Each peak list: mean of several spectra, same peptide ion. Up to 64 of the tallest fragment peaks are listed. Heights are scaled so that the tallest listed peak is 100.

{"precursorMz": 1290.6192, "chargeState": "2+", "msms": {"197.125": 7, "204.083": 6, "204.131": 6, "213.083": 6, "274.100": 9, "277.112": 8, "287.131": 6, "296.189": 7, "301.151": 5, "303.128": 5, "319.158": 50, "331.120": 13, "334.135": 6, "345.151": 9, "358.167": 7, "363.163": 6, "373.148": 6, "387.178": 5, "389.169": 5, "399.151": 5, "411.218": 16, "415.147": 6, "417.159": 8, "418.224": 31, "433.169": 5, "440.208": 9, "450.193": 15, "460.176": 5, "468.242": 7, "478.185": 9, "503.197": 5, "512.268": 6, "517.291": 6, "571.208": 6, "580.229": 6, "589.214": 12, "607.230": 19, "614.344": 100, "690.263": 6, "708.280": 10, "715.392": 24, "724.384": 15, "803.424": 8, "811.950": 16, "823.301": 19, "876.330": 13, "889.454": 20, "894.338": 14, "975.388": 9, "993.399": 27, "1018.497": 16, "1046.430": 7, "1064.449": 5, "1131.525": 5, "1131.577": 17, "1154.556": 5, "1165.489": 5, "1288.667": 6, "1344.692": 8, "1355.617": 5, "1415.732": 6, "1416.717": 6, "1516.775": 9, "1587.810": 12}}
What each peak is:
204.131,y2
319.158,y3
418.224,y4
517.291,y5
614.344,y6
715.392,y7
889.454,y9
1018.497,y10
1131.577,y11
1344.692,y13
1415.732,y14
1516.775,y15
1587.810,y16
274.100,b3
331.120,b4
478.185,b5
607.230,b6
708.280,b7
823.301,b8
894.338,b9
993.399,b10
1064.449,b11
1165.489,b12
301.151,y3-H2O
460.176,b5-H2O
589.214,b6-H2O
690.263,b7-H2O
876.330,b9-H2O
975.388,b10-H2O
1046.430,b11-H2O
303.128,a4
450.193,a5
197.125,int(PV)
277.112,int(FE)
287.131,int(TAN)
296.189,int(PVV)
334.135,int(GFE)
358.167,int(ATAN)
387.178,int(TDAV)
411.218,int(PVVD)
417.159,int(ETDA)
468.242,int(PVVDG)
1416.717,y14 isotope
Best candidate: SEGGFETDAVATANVLESSTPVVDGK
Confidence in the match: 99%
Residues whose order the peaks leave open: S1-G3, N14-V15, G25-K26

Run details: The sample comes from Zea mays. Fragmentation: CID.